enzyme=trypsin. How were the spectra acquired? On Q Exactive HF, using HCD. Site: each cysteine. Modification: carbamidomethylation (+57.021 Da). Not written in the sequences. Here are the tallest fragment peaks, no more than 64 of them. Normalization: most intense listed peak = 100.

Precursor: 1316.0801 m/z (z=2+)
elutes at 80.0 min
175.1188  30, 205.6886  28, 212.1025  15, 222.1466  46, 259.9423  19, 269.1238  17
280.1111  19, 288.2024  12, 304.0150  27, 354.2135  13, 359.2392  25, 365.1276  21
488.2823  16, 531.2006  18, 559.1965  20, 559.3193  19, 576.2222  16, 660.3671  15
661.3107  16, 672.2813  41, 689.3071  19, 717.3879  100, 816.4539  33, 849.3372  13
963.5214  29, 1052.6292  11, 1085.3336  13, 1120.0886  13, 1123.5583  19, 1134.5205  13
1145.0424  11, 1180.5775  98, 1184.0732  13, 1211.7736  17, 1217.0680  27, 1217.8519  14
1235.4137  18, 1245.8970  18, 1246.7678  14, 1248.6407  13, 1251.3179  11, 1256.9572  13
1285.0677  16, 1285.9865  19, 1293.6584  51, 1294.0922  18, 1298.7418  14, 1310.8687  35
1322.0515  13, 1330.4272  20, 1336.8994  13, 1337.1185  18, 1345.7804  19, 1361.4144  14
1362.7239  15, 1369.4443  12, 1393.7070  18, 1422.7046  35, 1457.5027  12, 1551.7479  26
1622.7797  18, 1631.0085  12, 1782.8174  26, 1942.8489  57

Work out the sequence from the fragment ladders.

In neutral form, the 2+ precursor at m/z 1316.0801 has a mass of 2630.146 Da.

The y ladder begins at 19.018 (water plus a proton) and is read from the C-terminus:
y1 175.1188: +156.1010 = R
y2 288.2024: +113.0836 = L/I
y3 359.2392: +71.0368 = A
y4 488.2823: +129.0431 = E
y5 559.3193: +71.0370 = A
y6 660.3671: +101.0478 = T
y7 717.3879: +57.0208 = G
y8 816.4539: +99.0660 = V
y9 963.5214: +147.0675 = F
y10 1123.5583: +160.0369 = C(+57.02)
y11 1180.5775: +57.0192 = G
y12 1293.6584: +113.0809 = L/I
y13 1422.7046: +129.0462 = E
y14 1551.7479: +129.0433 = E
y15 1622.7797: +71.0318 = A
y16 1782.8174: +160.0377 = C(+57.02)
y17 1942.8489: +160.0315 = C(+57.02)
From the last y ion up to MH+: 688.30 = a gap, left open

Take a proton (1.007) as the start and read the b series from the N-terminus:
b ion 365.1276: +364.1203 = a gap, left open
b ion 576.2222: +211.0946 = possibly N + P (order not shown)
b ion 689.3071: +113.0849 = L/I
b ion 849.3372: +160.0301 = C(+57.02)

What the steps support is (364.1203 Da)(211.0946 Da)LCCAEELGCFVGTAEALR; they leave the rest open. Each L may be isoleucine.

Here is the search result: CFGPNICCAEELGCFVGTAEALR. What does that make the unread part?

Gap 364.1203 -> C(cam)FG (364.121)
Gap 211.0946 -> PN (211.096)
The peptide's calculated mass is 2630.139 Da.

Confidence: 99%
Ion assignments:
y7	717.3879
y11	1180.5775
y17	1942.8489
y12	1293.6584
b6-NH3	672.2813
y13	1422.7046
y8	816.4539
y1	175.1188
y9	963.5214
y16	1782.8174
y14	1551.7479
y3	359.2392
b3	365.1276
b5-NH3	559.1965
y10	1123.5583
a2	280.1111
b6	689.3071
y5	559.3193
y15	1622.7797
internal GPN	269.1238
y4	488.2823
b5	576.2222
a6	661.3107
y6	660.3671
internal PN	212.1025
b7	849.3372
y2	288.2024